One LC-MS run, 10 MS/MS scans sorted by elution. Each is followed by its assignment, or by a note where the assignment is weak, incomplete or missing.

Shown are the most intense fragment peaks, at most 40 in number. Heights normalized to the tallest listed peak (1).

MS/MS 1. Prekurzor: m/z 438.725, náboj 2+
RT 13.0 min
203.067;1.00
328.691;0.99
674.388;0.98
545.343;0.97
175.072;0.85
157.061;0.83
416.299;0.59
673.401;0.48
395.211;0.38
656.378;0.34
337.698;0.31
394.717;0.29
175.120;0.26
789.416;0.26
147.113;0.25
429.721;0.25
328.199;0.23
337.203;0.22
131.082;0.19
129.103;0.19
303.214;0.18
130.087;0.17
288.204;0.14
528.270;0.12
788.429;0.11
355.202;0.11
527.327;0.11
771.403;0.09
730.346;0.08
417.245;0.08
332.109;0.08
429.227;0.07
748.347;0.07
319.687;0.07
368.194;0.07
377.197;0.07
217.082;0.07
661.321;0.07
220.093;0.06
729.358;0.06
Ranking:
1. SDQ(deam)ELRK - firm
Peak assignments:
  147.113 y1 +K
  303.214 y2 +R
  416.299 y3 +L
  545.343 y4 +E
  674.388 y5 +Q(deam)
  337.698 y5^2
  789.416 y6 +D
  395.211 y6^2
  203.067 b2 +SD
  332.109 b3 +Q(deam)
  730.346 b6 +ELR
  129.103 y1-H2O
  130.087 y1-NH3
  527.327 y4-H2O
  656.378 y5-H2O
  328.691 y5-H2O^2
  771.403 y6-H2O
  175.072 a2
  429.721 p-H2O^2

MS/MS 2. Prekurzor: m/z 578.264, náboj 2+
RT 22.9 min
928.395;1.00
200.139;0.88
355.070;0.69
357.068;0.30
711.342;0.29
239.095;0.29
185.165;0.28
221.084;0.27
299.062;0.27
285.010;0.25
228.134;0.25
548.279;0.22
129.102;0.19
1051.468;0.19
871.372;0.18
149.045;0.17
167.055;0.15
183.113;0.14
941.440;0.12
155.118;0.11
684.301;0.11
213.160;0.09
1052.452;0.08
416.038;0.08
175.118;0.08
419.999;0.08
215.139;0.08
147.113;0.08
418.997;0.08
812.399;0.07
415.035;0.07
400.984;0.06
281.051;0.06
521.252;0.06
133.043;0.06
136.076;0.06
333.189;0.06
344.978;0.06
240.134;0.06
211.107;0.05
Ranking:
1. NLGC(cam)YSQASR - fair
Peak assignments:
  175.118 y1 +R
  333.189 y3 +AS
  548.279 y5 +SQ
  711.342 y6 +Y
  871.372 y7 +C(cam)
  928.395 y8 +G
  228.134 b2 +NL
  211.107 b2-NH3
  200.139 a2
  133.043 immonium C(cam)
  136.076 immonium Y

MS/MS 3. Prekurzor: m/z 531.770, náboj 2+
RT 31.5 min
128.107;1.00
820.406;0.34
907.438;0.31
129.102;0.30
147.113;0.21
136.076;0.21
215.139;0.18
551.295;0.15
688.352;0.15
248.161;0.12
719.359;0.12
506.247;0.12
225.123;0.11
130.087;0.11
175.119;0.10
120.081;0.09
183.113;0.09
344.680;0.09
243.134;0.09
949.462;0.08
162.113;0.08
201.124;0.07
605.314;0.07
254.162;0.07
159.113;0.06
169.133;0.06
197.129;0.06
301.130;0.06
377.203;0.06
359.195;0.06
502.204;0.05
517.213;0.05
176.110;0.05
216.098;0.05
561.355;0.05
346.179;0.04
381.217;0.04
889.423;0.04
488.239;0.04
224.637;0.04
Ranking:
1. (ac)-ISTNVEETK - good
Peak assignments:
  147.113 y1 +K
  248.161 y2 +T
  377.203 y3 +E
  506.247 y4 +E
  605.314 y5 +V
  719.359 y6 +N
  820.406 y7 +T
  907.438 y8 +S
  243.134 b2 +(ac)-IS
  129.102 y1-H2O
  130.087 y1-NH3
  359.195 y3-H2O
  488.239 y4-H2O
  889.423 y8-H2O
  225.123 b2-H2O
  128.107 a1
  215.139 a2
  216.098 int TN

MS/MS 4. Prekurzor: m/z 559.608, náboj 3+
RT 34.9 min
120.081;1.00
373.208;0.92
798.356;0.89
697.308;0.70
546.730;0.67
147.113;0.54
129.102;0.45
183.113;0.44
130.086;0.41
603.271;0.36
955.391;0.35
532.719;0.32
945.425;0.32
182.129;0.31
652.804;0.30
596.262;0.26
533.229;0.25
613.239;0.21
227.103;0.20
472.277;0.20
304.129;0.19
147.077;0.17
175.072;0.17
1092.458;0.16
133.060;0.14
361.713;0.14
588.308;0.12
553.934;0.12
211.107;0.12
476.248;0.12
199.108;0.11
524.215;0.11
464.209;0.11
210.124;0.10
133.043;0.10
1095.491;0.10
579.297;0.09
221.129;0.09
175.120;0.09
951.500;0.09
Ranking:
1. QVD(-h2o)C(cam)QLNDHIVPEK - fair
Peak assignments:
  147.113 y1 +K
  373.208 y3 +PE
  472.277 y4 +V
  361.713 y6^2 +HI
  476.248 y8^2 +ND
  613.239 b5
  955.391 b8 +LND
  1092.458 b9 +H
  546.730 b9^2
  603.271 b10^2 +I
  652.804 b11^2 +V
  129.102 y1-H2O
  130.086 y1-NH3
  588.308 y10-NH3^2
  210.124 b2-H2O
  211.107 b2-NH3
  553.934 p-NH3^3
  199.108 int PE-CO
  227.103 int PE
  133.043 immonium C(cam)

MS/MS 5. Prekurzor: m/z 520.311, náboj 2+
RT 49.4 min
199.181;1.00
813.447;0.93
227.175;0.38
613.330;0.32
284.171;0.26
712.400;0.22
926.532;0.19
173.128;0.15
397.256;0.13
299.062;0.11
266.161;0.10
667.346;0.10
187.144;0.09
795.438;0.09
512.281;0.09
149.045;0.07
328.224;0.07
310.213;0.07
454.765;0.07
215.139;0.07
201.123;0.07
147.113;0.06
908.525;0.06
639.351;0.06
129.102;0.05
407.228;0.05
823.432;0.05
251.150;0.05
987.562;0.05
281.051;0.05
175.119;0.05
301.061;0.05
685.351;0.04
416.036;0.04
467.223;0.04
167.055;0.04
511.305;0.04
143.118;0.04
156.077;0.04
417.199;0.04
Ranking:
1. ILTVTDLHK - firm
Peak assignments:
  147.113 y1 +K
  284.171 y2 +H
  397.256 y3 +L
  512.281 y4 +D
  613.330 y5 +T
  712.400 y6 +V
  813.447 y7 +T
  407.228 y7^2
  926.532 y8 +L
  227.175 b2 +IL
  328.224 b3 +T
  129.102 y1-H2O
  266.161 y2-H2O
  795.438 y7-H2O
  908.525 y8-H2O
  454.765 y8-H2O^2
  310.213 b3-H2O
  199.181 a2
  511.305 p-H2O^2
  173.128 int TV-CO
  187.144 int LT-CO
  201.123 int TV
  215.139 int LT
  251.150 int LH
  417.199 int TVTD
  467.223 int TDLH

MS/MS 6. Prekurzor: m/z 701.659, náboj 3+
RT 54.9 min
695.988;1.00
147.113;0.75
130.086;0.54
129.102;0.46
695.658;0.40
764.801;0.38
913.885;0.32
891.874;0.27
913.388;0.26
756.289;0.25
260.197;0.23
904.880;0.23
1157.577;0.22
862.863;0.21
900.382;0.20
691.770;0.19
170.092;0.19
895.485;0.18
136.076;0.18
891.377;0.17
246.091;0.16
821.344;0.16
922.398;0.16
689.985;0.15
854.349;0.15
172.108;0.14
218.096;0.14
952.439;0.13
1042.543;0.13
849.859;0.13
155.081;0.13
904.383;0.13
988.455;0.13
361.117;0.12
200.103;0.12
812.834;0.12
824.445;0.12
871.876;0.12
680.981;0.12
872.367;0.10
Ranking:
1. QAYNQAQNINTDEITTLK with a calcium ion in place of two protons (+37.947 Da); the site is not settled - tentative
Peak assignments:
  147.113 y1 +K
  260.197 y2 +L
  952.439 y16^2
  200.103 b2 +QA
  129.102 y1-H2O
  130.086 y1-NH3
  900.382 b8-H2O
  172.108 a2
  695.658 p-H2O^3
  695.988 p-NH3^3
  136.076 immonium Y

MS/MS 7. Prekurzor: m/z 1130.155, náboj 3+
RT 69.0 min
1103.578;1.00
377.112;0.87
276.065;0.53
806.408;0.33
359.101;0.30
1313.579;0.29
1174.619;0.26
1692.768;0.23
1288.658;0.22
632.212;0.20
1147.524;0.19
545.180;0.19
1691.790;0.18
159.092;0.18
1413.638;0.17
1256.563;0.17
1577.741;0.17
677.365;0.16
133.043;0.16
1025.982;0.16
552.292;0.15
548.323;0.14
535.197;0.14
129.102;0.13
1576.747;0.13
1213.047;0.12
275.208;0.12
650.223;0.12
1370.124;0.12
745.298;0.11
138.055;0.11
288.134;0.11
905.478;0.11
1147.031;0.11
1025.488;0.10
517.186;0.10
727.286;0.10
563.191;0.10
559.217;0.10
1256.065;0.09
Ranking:
1. C(cam)DTWSIN(deam)SMGADGTTVDC(cam)QNAPTVEEC(cam)LKK - fair
2. C(cam)DTWSINSMGADGTTVDC(cam)Q(deam)NAPTVEEC(cam)LKK - speculative
Peak assignments for the first candidate:
  275.208 y2 +KK
  548.323 y4 +C(cam)L
  677.365 y5 +E
  806.408 y6 +E
  905.478 y7 +V
  1103.578 y9 +PT
  552.292 y9^2
  1174.619 y10 +A
  1288.658 y11 +N
  1576.747 y13 +C(cam)Q
  1691.790 y14 +D
  1025.488 y18^2
  1147.031 y21^2 +GAD
  1256.065 y23^2 +SM
  1313.579 y24^2 +N(deam)
  1370.124 y25^2 +I
  1413.638 y26^2 +S
  276.065 b2 +C(cam)D
  377.112 b3 +T
  563.191 b4 +W
  650.223 b5 +S
  129.102 y1-H2O
  359.101 b3-H2O
  545.180 b4-H2O
  632.212 b5-H2O
  745.298 b6-H2O
  133.043 a1
  535.197 a4
  288.134 int TW
  159.092 immonium W
  1025.982 y18^2+i
  1147.524 y21^2+i
  1256.563 y23^2+i
  1577.741 y13+i

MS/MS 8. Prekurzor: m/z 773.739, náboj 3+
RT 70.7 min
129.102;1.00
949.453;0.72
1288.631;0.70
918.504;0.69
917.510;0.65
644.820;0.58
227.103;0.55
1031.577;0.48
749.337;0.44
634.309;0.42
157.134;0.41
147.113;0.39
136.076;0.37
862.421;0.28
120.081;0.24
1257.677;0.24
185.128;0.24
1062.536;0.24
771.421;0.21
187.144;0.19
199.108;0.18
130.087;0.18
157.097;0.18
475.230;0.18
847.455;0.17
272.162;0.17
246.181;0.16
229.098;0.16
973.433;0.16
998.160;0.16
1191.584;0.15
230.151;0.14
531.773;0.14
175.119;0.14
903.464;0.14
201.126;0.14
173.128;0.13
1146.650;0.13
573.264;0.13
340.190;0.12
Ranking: no reliable match

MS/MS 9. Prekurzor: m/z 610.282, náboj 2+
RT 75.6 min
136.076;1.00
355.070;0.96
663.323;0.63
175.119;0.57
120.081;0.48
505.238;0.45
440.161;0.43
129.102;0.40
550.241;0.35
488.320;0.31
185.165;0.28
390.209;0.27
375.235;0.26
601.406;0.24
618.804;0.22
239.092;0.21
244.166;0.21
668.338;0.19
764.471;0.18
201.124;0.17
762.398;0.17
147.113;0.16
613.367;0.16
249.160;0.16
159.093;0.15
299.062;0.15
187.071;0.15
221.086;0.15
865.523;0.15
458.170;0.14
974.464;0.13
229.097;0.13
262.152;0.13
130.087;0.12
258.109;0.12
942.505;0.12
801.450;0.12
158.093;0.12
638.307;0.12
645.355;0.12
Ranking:
1. C(pyrocam)INSVLTC(cam)NR - speculative
Peak assignments:
  175.119 y1 +R
  550.241 y4 +TC(cam)N
  663.323 y5 +L
  762.398 y6 +V
  458.170 b4
  158.093 y1-NH3
  440.161 b4-H2O

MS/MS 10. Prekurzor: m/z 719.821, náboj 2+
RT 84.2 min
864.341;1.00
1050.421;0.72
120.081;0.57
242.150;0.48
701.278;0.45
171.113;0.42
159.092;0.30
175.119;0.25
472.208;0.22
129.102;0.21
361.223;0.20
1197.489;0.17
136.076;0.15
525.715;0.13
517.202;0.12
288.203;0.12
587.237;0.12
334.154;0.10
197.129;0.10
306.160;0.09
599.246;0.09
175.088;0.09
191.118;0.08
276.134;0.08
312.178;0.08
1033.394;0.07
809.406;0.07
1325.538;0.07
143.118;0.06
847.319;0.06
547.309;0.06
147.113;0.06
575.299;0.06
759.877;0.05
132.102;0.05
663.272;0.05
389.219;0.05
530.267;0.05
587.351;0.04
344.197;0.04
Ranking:
1. LGAFWYNDC(cam)HR - firm
Peak assignments:
  175.119 y1 +R
  312.178 y2 +H
  472.208 y3 +C(cam)
  587.237 y4 +D
  701.278 y5 +N
  864.341 y6 +Y
  1050.421 y7 +W
  525.715 y7^2
  1197.489 y8 +F
  599.246 y8^2
  1325.538 y10 +GA
  663.272 y10^2
  171.113 b2 +LG
  242.150 b3 +A
  389.219 b4 +F
  575.299 b5 +W
  847.319 y6-NH3
  1033.394 y7-NH3
  517.202 y7-NH3^2
  143.118 a2
  361.223 a4
  276.134 int GAF
  306.160 int FW-CO
  334.154 int FW
  120.081 immonium F
  136.076 immonium Y
  159.092 immonium W

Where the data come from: Derived from Dicentrarchus labrax. The study characterises the serum proteome of European sea bass by shotgun proteomics and compares serum from fish vaccinated against red-spotted grouper nervous necrosis nodavirus (RGNNV) with serum from unvaccinated fish. Sample conditions: material: blood serum. Proteins were subjected to digestion with trypsin. The spectra were recorded on Orbitrap Exploris 480.